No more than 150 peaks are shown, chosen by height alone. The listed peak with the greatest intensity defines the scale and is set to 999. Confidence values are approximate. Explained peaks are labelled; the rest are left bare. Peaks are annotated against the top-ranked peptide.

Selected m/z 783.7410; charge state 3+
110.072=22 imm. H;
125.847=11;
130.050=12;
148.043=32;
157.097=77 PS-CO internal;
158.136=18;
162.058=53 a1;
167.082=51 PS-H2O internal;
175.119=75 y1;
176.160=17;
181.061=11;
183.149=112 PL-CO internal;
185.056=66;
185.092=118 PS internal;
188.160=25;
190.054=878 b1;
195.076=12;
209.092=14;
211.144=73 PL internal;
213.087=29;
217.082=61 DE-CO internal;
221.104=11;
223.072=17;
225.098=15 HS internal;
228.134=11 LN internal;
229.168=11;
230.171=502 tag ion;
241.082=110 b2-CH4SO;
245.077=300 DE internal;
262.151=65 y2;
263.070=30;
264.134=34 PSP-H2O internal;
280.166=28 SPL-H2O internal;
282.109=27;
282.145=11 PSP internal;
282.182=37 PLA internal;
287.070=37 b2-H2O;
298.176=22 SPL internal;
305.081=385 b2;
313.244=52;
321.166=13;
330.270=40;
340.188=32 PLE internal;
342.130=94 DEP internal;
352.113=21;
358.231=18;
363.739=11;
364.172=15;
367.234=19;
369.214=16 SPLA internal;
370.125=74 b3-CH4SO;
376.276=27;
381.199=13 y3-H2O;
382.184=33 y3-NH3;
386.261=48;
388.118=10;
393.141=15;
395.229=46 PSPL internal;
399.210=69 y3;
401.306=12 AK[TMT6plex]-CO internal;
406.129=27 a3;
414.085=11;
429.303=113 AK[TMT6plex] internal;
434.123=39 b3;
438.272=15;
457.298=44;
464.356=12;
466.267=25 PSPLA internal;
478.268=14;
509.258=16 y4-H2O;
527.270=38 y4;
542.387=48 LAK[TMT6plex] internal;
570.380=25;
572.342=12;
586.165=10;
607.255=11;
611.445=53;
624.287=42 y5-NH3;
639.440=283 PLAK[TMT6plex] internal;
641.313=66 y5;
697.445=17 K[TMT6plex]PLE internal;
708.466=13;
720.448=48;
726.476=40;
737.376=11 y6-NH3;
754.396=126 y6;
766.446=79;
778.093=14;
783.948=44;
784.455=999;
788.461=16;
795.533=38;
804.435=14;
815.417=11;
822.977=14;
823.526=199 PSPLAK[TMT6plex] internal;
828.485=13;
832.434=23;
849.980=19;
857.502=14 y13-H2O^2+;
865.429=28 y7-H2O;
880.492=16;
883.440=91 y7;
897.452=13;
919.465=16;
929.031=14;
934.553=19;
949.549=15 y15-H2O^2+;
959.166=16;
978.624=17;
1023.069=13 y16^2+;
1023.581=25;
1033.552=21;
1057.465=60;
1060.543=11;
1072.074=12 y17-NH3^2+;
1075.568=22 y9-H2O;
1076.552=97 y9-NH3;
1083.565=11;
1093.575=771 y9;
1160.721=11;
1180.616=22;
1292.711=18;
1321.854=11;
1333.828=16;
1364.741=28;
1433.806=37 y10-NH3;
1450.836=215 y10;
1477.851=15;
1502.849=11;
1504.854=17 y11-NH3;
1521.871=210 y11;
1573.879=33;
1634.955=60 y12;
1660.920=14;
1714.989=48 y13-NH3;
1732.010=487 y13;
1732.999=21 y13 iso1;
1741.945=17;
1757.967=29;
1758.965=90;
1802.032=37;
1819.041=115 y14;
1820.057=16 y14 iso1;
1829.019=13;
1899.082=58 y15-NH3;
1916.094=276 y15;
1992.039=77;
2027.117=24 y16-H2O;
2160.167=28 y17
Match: [Acetyl]-M[Oxidation]DEPSPLAK[TMT6plex]PLELNQHSR (confidence 0.99)
Calculated monoisotopic mass: 2348.1997 Da | Explained intensity: 71% | Cleavages seen: 16 of 17 | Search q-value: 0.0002 | Protein's organism: Canis lupus

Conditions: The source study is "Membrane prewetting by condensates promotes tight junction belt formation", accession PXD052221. The sample was taken from Canis lupus familiaris. The sample: strain: MDCK-II. The sample was digested using trypsin. MS/MS acquired on Orbitrap Fusion Lumos.